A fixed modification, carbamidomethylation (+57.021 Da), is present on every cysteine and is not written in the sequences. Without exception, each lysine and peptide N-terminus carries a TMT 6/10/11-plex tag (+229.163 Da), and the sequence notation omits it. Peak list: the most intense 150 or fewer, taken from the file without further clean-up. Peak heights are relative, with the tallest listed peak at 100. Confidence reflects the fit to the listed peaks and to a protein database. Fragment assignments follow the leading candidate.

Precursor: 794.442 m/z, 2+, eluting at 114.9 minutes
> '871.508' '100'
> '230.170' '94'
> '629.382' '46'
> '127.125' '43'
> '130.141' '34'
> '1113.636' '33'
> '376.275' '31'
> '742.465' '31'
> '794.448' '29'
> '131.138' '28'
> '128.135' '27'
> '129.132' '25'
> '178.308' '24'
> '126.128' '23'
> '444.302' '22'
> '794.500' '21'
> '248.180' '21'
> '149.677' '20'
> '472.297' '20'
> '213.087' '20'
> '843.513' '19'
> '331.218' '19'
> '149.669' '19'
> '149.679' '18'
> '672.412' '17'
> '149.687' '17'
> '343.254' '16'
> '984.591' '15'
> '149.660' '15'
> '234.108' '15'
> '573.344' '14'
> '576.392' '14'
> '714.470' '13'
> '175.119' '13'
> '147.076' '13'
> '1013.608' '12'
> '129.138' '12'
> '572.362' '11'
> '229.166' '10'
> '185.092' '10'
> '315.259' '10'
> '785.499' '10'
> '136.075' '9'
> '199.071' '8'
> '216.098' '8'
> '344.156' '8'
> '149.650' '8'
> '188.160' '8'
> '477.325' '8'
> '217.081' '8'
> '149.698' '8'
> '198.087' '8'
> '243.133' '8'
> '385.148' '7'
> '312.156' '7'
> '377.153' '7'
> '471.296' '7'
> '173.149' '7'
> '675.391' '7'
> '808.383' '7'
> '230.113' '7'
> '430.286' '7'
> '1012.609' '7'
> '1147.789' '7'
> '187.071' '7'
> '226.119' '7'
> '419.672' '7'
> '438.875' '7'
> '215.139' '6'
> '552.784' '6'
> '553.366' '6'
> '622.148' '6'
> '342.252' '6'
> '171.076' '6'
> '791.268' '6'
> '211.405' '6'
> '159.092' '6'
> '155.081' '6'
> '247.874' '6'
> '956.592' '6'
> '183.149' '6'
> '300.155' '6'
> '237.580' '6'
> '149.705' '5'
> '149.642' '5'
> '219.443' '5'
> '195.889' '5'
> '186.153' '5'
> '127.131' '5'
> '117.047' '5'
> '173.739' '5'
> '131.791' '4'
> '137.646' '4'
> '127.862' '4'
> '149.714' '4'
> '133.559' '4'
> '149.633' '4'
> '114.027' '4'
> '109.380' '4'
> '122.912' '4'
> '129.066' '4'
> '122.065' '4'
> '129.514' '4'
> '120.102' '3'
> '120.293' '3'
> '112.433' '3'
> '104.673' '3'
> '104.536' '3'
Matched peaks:
| m/z | ion |
|---|---|
| 147.076 | y1 |
| 234.108 | y2 |
| 331.218 | b1 |
| 444.302 | b2 |
| 572.362 | b3 |
| 629.382 | b4 |
| 742.465 | b5 |
| 871.508 | b6 |
| 984.591 | b7 |
| 1113.636 | b8 |
| 129.066 | y1-H2O |
| 216.098 | y2-H2O |
| 217.081 | y2-NH3 |
| 344.156 | y3-H2O |
| 714.470 | a5 |
| 843.513 | a6 |
| 956.592 | a7 |
| 794.448 | precursor 2+ |
| 300.155 | GLE internal |
| 230.170 | tag ion |
| 126.128 | reporter ion |
| 127.125 | reporter ion |
| 127.131 | reporter ion |
| 128.135 | reporter ion |
| 129.132 | reporter ion |
| 129.138 | reporter ion |
| 130.141 | reporter ion |
| 131.138 | reporter ion |
Top candidate: TLQGLEIELQSQ
Chance of being right: 75%
Close rivals: TIQGLEIELQSQ (confidence 20%)
Measured neutral mass: 1586.869 Da

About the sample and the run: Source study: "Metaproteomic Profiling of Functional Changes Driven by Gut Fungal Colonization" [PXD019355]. Origin (species): Mus musculus. Jejunal tissue lysed by bead-beating, trypsin digested, TMT 6-plex labelled, C18 nanoLC 120 min gradient, Orbitrap Fusion Lumos with MS2 and MS3 (SPS) acquisition. Sample conditions: material: jejunal tissue. Peptides were generated by digestion with trypsin. The instrument was Orbitrap Fusion Lumos, and the fragmentation method was HCD.